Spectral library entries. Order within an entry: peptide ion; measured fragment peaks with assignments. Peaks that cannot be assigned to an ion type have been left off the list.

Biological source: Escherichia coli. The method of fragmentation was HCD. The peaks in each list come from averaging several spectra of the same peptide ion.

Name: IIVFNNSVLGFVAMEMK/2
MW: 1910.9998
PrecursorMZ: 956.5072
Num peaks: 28
104.054 6 imm(M)
120.081 27 imm(F)
129.103 18 y1-H2O
130.087 6 y1-NH3
147.113 12 y1
199.181 68 a2
227.176 100 b2
229.094 6 internal NN
262.120 11 internal FN
278.154 16 y2
326.245 24 b3
332.129 5 internal AME
361.188 6 internal VFN
375.204 7 internal GFVA
389.187 11 y3-H2O
407.198 10 y3
538.238 15 y4
609.275 27 y5
708.343 15 y6
855.413 8 y7
912.435 37 y8
1025.518 32 y9
1124.589 12 y10
1211.621 11 y11
1325.668 9 y12
1439.707 10 y13
1586.777 8 y14
1587.778 10 y14 isotope
Match confidence: confident

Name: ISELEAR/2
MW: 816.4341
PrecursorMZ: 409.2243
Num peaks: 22
158.092 9 y1-NH3
173.128 20 a2
175.119 25 y1
183.113 8 b2-H2O
189.087 6 internal SE-CO
199.071 3 internal SE-H2O
201.124 9 b2
217.082 11 internal SE
229.130 8 y2-NH3
246.156 49 y2
312.156 5 b3-H2O
330.166 6 b3
357.189 2 y3-H2O
358.172 3 y3-NH3
375.199 12 y3
459.210 2 internal SELE
471.257 3 y4-NH3
488.283 30 y4
599.315 8 y5-H2O
617.326 36 y5
686.345 6 y6-H2O
704.357 100 y6
Match confidence: confident